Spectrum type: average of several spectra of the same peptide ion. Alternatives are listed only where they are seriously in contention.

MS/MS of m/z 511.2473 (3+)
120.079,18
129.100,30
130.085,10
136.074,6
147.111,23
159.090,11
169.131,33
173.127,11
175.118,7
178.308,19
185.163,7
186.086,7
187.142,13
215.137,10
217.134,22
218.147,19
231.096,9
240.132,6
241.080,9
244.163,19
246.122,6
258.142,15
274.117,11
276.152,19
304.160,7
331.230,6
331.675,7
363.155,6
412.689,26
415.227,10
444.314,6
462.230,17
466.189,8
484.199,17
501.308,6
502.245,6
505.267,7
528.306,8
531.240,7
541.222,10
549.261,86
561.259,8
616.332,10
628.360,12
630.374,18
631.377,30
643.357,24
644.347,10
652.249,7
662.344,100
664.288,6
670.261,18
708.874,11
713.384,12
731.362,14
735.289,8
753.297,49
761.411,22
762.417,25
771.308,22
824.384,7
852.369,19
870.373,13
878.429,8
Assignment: E[Glu->pyro-Glu]EKDGETVISWEK (99%)
Modified residues: cyclisation to pyroglutamate on E1 | Bonds covered: 10 of 12 | Protein: Chaperone protein HtpG (htpG, P0A6Z3) | Protein positions: 214-226 | Order not fixed by the main ion series: E1-E2, K3-D4
Fragment annotation:
120.079,18 <none>
129.100,30 <y1-H2O>
130.085,10 <y1-NH3>
136.074,6 <none>
147.111,23 <y1>
159.090,11 <imm. W>
169.131,33 <none>
173.127,11 <none>
175.118,7 <none>
178.308,19 <none>
185.163,7 <none>
186.086,7 <none>
187.142,13 <none>
215.137,10 <none>
217.134,22 <none>
218.147,19 <none>
231.096,9 <int. ET>
240.132,6 <none>
241.080,9 <b2>
244.163,19 <none>
246.122,6 <int. SW-CO>
258.142,15 <y2-H2O>
274.117,11 <int. SW>
276.152,19 <y2>
304.160,7 <none>
331.230,6 <none>
331.675,7 <y5++>
363.155,6 <none>
412.689,26 <none>
415.227,10 <none>
444.314,6 <none>
462.230,17 <y3>
466.189,8 <b4-H2O>
484.199,17 <b4>
501.308,6 <none>
502.245,6 <none>
505.267,7 <none>
528.306,8 <none>
531.240,7 <none>
541.222,10 <b5>
549.261,86 <y4>
561.259,8 <none>
616.332,10 <none>
628.360,12 <none>
630.374,18 <none>
631.377,30 <none>
643.357,24 <none>
644.347,10 <none>
652.249,7 <b6-H2O>
662.344,100 <y5>
664.288,6 <none>
670.261,18 <b6>
708.874,11 <none>
713.384,12 <none>
731.362,14 <none>
735.289,8 <none>
753.297,49 <b7-H2O>
761.411,22 <y6>
762.417,25 <none>
771.308,22 <b7>
824.384,7 <none>
852.369,19 <b8-H2O>
870.373,13 <b8>
878.429,8 <none>

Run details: Derived from Escherichia coli. Dissociation method: HCD.